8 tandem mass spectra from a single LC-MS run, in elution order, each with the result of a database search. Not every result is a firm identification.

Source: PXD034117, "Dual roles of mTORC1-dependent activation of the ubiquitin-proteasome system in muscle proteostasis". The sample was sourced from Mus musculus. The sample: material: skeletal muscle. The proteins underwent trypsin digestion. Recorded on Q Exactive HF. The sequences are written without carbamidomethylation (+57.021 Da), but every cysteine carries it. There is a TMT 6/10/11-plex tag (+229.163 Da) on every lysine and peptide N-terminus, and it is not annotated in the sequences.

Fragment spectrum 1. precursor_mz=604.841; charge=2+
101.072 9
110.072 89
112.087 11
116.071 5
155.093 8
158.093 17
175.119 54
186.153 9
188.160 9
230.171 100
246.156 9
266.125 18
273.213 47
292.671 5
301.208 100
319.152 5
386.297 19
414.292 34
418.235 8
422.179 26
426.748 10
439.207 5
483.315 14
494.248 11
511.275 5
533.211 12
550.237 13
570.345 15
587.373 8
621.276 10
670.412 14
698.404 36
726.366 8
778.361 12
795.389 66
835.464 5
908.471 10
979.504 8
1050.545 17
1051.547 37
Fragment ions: -
Likeliest peptide: no reliable match

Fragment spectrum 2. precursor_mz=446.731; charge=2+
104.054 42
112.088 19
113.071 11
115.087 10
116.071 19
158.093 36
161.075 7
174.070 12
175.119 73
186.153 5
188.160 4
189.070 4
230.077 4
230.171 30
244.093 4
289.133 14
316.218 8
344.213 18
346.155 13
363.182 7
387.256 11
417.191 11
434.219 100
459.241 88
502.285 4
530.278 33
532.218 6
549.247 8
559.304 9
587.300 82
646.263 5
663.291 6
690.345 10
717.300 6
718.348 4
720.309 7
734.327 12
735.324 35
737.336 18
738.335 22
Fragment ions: -
Likeliest peptide: no confident match

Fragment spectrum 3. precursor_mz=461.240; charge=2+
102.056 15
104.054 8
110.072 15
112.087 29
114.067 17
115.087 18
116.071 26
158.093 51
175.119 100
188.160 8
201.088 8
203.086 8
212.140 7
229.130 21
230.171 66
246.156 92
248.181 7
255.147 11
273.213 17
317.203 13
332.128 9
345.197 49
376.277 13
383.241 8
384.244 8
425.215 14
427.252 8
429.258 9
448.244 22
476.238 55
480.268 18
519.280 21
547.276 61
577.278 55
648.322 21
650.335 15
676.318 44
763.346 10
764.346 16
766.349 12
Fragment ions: -
Likeliest peptide: no peptide assigned

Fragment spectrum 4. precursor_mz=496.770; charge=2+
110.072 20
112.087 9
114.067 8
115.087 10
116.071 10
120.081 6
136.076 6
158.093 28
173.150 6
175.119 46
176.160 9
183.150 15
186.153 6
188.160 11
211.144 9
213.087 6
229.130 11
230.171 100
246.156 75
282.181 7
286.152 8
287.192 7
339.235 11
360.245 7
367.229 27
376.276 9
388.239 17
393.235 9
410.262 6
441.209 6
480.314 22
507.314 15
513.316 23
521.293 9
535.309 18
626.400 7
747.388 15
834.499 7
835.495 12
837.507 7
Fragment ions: imm. R-17 at 112.087; imm. F at 120.081; y1-17 at 158.093; y1 at 175.119; y2-17 at 229.130; cleaved tag at 230.171; y2 at 246.156; b1 at 287.192; a2 at 360.245; b2 at 388.239; y4-17 at 441.209; a3 at 507.314; b3 at 535.309; b5 at 747.388
Likeliest peptide: GTFPDAR
Confidence: 0.70
Other contenders: something else [0.30]

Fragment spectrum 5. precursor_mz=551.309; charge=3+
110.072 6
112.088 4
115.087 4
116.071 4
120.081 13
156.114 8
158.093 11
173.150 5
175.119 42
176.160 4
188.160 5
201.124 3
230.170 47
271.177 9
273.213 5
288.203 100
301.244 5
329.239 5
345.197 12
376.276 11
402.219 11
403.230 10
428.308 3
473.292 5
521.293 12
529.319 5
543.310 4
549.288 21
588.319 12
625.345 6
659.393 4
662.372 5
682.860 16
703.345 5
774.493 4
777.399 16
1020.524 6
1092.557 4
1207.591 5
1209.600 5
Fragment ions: -
Likeliest peptide: no confident match

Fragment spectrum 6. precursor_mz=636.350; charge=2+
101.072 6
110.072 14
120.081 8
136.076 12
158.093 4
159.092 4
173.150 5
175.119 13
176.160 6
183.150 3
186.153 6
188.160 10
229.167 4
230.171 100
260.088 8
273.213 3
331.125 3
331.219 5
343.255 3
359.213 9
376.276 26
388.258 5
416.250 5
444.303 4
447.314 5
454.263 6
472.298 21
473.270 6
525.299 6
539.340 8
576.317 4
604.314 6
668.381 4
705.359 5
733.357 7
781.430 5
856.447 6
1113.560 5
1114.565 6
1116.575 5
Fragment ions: -
Likeliest peptide: no peptide assigned

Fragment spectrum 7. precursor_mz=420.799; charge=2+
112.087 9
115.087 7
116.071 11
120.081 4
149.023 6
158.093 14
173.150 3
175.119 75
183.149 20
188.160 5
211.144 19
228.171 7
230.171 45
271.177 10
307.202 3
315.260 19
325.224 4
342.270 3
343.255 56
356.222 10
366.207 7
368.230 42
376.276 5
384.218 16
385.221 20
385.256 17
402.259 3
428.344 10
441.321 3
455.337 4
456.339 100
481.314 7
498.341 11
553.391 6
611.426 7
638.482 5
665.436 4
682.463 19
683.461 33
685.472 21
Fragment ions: -
Likeliest peptide: unidentified

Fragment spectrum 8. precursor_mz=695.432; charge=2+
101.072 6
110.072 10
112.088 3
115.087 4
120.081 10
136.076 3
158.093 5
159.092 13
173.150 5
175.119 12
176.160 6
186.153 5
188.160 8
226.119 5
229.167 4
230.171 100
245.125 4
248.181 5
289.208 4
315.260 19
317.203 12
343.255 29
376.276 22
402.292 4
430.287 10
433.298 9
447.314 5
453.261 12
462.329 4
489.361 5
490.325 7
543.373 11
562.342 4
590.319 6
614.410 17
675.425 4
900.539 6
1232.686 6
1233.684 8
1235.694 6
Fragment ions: imm. Q at 101.072; imm. F at 120.081; cleaved tag at 230.171; a1 at 315.260; b1 at 343.255; y1 at 376.276; y2 at 433.298; a2 at 462.329; b2 at 490.325; y3 at 562.342; y4 at 675.425; y6 at 900.539
Likeliest peptide: LFPQLEGK
Confidence: 0.90
Other contenders: none in contention